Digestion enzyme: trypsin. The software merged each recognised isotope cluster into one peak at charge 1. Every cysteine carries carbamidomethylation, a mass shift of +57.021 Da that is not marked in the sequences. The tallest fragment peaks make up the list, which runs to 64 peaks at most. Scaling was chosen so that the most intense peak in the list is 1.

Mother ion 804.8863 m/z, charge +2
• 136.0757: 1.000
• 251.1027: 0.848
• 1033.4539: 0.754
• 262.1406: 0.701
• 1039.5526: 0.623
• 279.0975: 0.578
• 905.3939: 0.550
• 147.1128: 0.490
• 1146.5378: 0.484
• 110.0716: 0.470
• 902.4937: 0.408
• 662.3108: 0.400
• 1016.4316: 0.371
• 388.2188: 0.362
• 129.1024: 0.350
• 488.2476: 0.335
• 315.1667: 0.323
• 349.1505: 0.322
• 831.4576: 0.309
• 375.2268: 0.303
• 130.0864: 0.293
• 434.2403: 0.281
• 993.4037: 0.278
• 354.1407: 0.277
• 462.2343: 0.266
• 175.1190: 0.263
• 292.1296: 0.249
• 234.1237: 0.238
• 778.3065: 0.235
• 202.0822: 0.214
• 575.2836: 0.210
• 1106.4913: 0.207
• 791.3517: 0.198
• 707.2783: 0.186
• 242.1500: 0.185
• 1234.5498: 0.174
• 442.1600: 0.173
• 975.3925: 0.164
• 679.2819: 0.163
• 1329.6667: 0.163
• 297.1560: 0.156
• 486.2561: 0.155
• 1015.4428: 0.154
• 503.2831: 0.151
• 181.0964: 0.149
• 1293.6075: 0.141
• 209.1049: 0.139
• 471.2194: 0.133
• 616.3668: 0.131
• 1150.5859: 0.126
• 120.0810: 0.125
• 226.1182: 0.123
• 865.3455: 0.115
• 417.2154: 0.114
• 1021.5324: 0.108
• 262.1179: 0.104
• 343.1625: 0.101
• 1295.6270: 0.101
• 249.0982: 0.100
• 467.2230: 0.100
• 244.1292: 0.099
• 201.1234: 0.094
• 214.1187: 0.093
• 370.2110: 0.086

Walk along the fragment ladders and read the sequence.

The precursor is at m/z 804.8863, its charge is 2+, and its neutral mass is 1607.758 Da.

The y series is read from the C-terminus and starts from water plus a proton (19.018):
y1 147.1128: +128.0950 = K
y2 262.1406: +115.0278 = D
y3 375.2268: +113.0862 = L/I
y4 503.2831: +128.0563 = Q
y5 616.3668: +113.0837 = L/I
y7 831.4576: +215.0908 = perhaps N + T, or Q + S (order unknown)
y8 902.4937: +71.0361 = A
y9 1039.5526: +137.0589 = H
MH+ exceeds the last y ion by 569.21, corresponding to an unread stretch

Beginning at a proton (1.007), read the b ions from the N-terminus:
b2 279.0975: +278.0902 = perhaps D + Y, or F + M, or M + M(+15.99) (order unknown)
b3 442.1600: +163.0625 = Y
b5 707.2783: +265.1183 = perhaps H + Q (order unknown)
b7 865.3455: +158.0672 = perhaps A + S, or G + T (order unknown)
b8 993.4037: +128.0582 = Q
b9 1106.4913: +113.0876 = L/I
b10 1234.5498: +128.0585 = Q
Interval from the last b ion to the full peptide (MH+ less H2O): 356.20 = an unread stretch

The complement of y 1039.5526 lies 128.06 from b 442.1600: Q
The complement of y 831.4576 lies 87.03 from b 865.3455: S

So far the sequence reads [gap 278.0902]YQHASQLQLDK, with masses in place of the unread parts. L stands for leucine or isoleucine, which have the same mass.

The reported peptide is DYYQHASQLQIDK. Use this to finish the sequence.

278.0902: DY, 278.090 by calculation
Peptide mass: 1607.758 Da (calculated).

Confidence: 0.99
Fragment annotation: imm(H) at 110.0716, y1-H2O at 129.1024, y1-NH3 at 130.0864, imm(Y) at 136.0757, y1 at 147.1128, int HA at 209.1049, int QL at 242.1500, y2-H2O at 244.1292, a2 at 251.1027, y2 at 262.1406, b2 at 279.0975, int YQ at 292.1296, int QLQ at 370.2110, y3 at 375.2268, b3 at 442.1600, y4-NH3 at 486.2561, y4 at 503.2831, y5 at 616.3668, a5 at 679.2819, b5 at 707.2783, y7 at 831.4576, b7 at 865.3455, y8 at 902.4937, b8-H2O at 975.3925, b8 at 993.4037, y9 at 1039.5526, b9 at 1106.4913, y10-NH3 at 1150.5859, b10 at 1234.5498